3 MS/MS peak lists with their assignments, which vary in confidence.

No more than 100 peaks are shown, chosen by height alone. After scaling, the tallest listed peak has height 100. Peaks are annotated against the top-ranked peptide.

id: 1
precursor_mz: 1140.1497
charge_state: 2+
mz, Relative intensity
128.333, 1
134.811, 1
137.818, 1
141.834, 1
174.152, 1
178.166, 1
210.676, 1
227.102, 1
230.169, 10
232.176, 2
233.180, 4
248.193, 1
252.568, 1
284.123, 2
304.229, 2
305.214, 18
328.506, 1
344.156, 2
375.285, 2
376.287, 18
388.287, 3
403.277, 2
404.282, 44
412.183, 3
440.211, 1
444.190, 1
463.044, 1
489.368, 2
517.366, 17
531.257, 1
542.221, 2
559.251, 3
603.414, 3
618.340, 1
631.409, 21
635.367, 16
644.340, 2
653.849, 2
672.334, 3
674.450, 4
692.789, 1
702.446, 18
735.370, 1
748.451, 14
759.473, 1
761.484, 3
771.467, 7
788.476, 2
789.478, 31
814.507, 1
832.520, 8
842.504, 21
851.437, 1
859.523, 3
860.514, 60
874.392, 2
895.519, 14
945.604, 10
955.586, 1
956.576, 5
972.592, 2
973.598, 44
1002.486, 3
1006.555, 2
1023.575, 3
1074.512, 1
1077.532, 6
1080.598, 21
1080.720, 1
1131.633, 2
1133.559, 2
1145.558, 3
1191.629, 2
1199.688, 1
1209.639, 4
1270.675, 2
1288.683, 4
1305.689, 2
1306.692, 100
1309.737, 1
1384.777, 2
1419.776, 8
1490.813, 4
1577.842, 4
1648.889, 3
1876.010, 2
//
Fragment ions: y3 635.367, y4 748.451, y5 895.519, y6 1023.575, y7 1080.598, y8 1209.639, y9 1306.692, y9^2 653.849, y10 1419.776, y11 1490.813, y12 1577.842, y13 1648.889, y15 1876.010, b1 404.282, b2 517.366, b3 631.409, b4 702.446, b5 789.478, b6 860.514, b7 973.598, b9 1199.688, b11 1384.777, y3-NH3 618.340, y6-NH3 1006.555, y8-H2O 1191.629, y9-H2O 1288.683, b5-H2O 771.467, b6-H2O 842.504, b7-H2O 955.586, b7-NH3 956.576, a1 376.287, a2 489.368, a3 603.414, a4 674.450, a5 761.484, a6 832.520, a7 945.604, precursor-NH3^2 1131.633, int PE 227.102, int PEG 284.123, int NASA 344.156, int PEGQ 412.183, int PEGQF 559.251, int PEGQFI 672.334, tag ion 305.214
Matches:
* (+304.21)-VLNASAIPEGQFID(-18.01)SK(+304.21) [0.65]
* (+304.21)-VLNASAIPEGQFIDS(-18.01)K(+304.21) [0.25]
Localization is not certain.

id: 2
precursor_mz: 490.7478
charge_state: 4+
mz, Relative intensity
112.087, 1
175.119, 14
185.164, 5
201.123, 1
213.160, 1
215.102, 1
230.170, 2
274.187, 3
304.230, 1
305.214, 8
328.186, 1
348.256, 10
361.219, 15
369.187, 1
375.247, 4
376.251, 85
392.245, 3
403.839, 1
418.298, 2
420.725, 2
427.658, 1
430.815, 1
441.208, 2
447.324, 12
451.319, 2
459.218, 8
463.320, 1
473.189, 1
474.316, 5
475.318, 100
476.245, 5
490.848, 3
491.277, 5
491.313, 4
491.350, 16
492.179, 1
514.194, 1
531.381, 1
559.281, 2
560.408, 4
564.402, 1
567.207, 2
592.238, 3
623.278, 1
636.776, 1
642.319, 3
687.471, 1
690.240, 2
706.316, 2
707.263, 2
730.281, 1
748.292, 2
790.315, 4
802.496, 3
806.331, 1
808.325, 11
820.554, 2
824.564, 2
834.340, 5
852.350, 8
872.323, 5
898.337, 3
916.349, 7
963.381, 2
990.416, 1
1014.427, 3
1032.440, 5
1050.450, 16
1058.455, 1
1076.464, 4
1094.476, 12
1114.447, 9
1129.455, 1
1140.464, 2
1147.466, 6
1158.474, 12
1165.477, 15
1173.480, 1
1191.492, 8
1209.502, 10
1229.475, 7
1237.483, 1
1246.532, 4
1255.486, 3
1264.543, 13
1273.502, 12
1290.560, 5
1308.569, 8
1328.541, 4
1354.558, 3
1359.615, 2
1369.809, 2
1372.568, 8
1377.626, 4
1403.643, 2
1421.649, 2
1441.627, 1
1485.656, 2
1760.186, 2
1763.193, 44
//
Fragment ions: y1 175.119, y2 274.187, y3 361.219, y4 476.245, y5 623.278, y10 1158.474, y11 1273.502, y12 1372.568, y13 1485.656, b1 376.251, b2 475.318, b4 687.471, b5 802.496, y4-NH3 459.218, y5-CH4SO 559.281, y6-H2O 706.316, y9-H2O^2 514.194, y10-CH4SO 1094.476, y10-H2O 1140.464, y11-CH4SO 1209.502, y11-H2O 1255.486, y12-CH4SO 1308.569, y12-H2O 1354.558, y13-CH4SO 1421.649, a1 348.256, a2 447.324, a3 560.408, int VL-CO 185.164, int VL 213.160, int VD 215.102, int LVD 328.186, imm(R-NH3) 112.087, tag ion 305.214
Matches:
* (+304.21)-AVLVDLEPGTM(+15.99)DSVR with a calcium ion in place of two protons (+37.947 Da); the site is not settled [0.85]
* other [0.15]

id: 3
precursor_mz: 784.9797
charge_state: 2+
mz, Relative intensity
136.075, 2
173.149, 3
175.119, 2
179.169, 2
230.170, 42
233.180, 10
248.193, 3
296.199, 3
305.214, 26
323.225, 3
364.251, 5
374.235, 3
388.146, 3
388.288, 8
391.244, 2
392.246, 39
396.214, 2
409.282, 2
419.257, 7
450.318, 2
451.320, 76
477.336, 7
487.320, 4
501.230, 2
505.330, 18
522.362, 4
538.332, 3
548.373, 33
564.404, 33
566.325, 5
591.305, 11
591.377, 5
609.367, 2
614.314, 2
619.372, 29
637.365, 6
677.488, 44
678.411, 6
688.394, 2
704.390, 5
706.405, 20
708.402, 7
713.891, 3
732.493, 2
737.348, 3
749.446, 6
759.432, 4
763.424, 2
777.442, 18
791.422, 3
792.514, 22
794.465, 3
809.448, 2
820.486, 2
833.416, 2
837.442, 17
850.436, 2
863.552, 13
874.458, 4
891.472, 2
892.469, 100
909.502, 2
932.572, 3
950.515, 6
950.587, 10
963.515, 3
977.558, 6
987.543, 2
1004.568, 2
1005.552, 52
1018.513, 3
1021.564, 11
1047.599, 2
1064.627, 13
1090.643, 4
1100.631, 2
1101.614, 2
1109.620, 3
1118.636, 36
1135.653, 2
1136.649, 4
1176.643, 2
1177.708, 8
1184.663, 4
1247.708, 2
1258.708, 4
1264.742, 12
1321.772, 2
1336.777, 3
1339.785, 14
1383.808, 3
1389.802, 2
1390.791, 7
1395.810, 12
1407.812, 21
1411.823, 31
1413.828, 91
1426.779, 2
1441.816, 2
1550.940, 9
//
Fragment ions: y1 451.320, y2 564.404, y3 677.488, y4 792.514, y5 863.552, y6 950.587, y7 1064.627, y8 1177.708, b1 392.246, b2 505.330, b3 619.372, b4 706.405, b5 777.442, b6 892.469, b7 1005.552, b8 1118.636, y6-H2O 932.572, y7-NH3 1047.599, b2-H2O 487.320, b4-H2O 688.394, b5-H2O 759.432, b6-H2O 874.458, b7-H2O 987.543, b8-H2O 1100.631, b8-NH3 1101.614, a1 364.251, a2 477.336, a3 591.377, a4 678.411, a5 749.446, a7 977.558, a8 1090.643, int NSAD 388.146, tag ion 305.214
Matches:
* (+304.21)-SLNSADLLK(+304.21) [0.99]
Monoisotopic mass: 1567.9431 Da
Organism: Mus musculus

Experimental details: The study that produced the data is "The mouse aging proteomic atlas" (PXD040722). Sample species: Mus musculus. Digestion protease: trypsin. The mass spectrometer used for acquisition was Orbitrap Fusion Lumos.